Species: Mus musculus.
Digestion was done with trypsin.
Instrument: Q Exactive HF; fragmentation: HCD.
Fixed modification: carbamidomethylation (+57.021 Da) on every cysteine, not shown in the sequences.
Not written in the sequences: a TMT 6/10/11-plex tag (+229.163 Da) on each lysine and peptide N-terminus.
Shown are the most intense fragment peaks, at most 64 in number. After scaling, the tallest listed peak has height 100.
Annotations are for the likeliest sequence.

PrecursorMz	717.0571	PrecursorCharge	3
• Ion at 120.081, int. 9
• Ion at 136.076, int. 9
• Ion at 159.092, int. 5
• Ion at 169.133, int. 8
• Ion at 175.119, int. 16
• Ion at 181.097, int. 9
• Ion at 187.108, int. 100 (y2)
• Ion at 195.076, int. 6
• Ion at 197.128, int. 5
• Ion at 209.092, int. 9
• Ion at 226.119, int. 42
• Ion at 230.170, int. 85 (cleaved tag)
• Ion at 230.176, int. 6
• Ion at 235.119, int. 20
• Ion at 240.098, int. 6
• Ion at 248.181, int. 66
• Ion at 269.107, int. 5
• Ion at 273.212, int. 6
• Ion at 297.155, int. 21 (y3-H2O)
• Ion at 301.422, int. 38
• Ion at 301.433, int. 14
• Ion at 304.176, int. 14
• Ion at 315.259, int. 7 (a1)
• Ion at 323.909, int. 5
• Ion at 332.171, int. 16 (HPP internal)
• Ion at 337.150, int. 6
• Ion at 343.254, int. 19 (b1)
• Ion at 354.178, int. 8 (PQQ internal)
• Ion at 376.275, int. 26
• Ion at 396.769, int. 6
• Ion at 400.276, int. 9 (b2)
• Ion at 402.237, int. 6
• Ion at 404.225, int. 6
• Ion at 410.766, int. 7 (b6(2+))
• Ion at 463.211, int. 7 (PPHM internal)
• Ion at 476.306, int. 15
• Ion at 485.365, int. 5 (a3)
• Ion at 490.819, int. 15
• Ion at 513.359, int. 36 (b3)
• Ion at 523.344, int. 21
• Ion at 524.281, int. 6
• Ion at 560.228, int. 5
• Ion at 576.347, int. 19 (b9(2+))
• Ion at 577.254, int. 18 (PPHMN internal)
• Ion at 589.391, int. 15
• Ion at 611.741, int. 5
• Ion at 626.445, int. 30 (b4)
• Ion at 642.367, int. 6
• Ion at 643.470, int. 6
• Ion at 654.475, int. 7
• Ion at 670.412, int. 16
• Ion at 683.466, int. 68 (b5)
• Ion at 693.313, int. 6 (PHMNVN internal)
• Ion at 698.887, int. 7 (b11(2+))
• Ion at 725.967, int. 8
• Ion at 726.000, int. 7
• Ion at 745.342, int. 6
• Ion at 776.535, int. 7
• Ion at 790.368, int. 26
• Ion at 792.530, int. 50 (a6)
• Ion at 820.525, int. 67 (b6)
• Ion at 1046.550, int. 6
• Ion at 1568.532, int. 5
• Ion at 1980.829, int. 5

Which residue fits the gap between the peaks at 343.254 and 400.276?
It works out to 57.022, which fits glycine (G) (residue mass 57.021).

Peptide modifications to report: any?
Negative.

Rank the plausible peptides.
IGLLGHPPHMNVNPQQPA
Probability correct: 99%
Other possibilities: none found

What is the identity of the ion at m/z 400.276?
At m/z 400.276 the ion is b2, which denotes the first 2 residues (IG), charge 1+.